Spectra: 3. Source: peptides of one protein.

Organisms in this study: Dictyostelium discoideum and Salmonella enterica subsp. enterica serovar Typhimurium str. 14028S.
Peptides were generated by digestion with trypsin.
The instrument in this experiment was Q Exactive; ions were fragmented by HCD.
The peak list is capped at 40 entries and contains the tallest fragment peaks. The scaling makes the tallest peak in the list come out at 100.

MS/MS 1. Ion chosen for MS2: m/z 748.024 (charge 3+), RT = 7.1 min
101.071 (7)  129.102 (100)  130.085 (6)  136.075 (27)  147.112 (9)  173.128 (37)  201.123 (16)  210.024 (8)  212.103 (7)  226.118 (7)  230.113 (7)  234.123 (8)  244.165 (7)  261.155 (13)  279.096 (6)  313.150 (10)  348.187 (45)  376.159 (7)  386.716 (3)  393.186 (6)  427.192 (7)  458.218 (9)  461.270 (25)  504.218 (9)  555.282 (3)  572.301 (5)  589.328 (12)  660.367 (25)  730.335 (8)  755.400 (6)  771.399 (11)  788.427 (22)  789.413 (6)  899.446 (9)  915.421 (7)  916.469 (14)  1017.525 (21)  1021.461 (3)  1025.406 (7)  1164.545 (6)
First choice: TVKPNTNC[+57.0215]YM[+15.9949]TQQAQISNK
Confidence: 99%
Ions assigned: 101.071: immonium Q, 129.102: y1-H2O, 130.085: y1-NH3, 136.075: immonium Y, 147.112: y1, 173.128: a2, 201.123: b2, 212.103: PN internal, 230.113: TQ internal, 261.155: y2, 313.150: PNT internal, 348.187: y3, 427.192: PNTN internal, 458.218: b8²⁺, 461.270: y4, 572.301: y5-NH3, 589.328: y5, 660.367: y6, 755.400: b7, 771.399: y7-NH3, 788.427: y7, 899.446: y8-NH3, 915.421: b8, 916.469: y8, 1017.525: y9, 1021.461: y17²⁺, 1164.545: y10

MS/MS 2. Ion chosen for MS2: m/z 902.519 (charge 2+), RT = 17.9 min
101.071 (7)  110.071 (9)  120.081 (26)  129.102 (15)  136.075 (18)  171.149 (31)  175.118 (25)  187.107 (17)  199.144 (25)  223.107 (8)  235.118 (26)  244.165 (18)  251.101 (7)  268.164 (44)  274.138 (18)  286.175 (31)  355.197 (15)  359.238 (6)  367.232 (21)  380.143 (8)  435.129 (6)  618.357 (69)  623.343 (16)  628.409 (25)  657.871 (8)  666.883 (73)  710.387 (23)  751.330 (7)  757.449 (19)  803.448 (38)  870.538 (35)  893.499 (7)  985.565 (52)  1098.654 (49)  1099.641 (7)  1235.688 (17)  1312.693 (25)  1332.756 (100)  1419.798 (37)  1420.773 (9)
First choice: VVSVSPHLDIEGLVIAR
Confidence: 99%
Ions assigned: 110.071: immonium H, 171.149: a2, 175.118: y1, 187.107: VS internal, 199.144: b2, 235.118: PH internal, 268.164: b3-H2O, 274.138: SVS internal, 286.175: b3, 359.238: y3, 367.232: b4-H2O, 618.357: y11²⁺, 628.409: y6, 657.871: y12-H2O²⁺, 666.883: y12²⁺, 757.449: y7, 803.448: y15²⁺, 870.538: y8, 985.565: y9, 1098.654: y10, 1332.756: y12, 1419.798: y13

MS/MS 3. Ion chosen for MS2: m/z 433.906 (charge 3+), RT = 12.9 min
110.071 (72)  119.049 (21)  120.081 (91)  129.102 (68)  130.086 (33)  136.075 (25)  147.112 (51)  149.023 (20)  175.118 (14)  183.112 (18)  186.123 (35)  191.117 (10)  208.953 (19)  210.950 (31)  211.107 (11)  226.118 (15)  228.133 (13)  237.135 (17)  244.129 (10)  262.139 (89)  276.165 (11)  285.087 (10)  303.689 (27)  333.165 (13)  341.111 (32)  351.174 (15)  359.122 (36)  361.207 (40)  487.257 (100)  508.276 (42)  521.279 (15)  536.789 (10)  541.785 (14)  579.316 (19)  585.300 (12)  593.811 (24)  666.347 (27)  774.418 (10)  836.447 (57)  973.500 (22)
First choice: LNVHGLSAFVDK
Confidence: 99%
Ions assigned: 110.071: immonium H, 120.081: immonium F, 129.102: y1-H2O, 130.086: y1-NH3, 147.112: y1, 211.107: b2-NH3, 228.133: b2, 237.135: VH internal, 244.129: y2-H2O, 262.139: y2, 351.174: NVH internal, 361.207: y3, 487.257: y9²⁺, 508.276: y4, 521.279: b5, 536.789: y10²⁺, 579.316: y5, 585.300: y11-NH3²⁺, 593.811: y11²⁺, 666.347: y6, 774.418: b8-H2O, 836.447: y8, 973.500: y9

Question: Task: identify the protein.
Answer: PDZ domain-containing protein (sort1, Q54GL5, Dictyostelium discoideum).

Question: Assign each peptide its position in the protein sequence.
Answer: VVSVSPHLDIEGLVIAR (127-143), LNVHGLSAFVDK (393-404), TVKPNTNCYMTQQAQISNK (568-586).

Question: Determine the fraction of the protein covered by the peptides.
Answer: Coverage by residue: 48 of 771 (6%).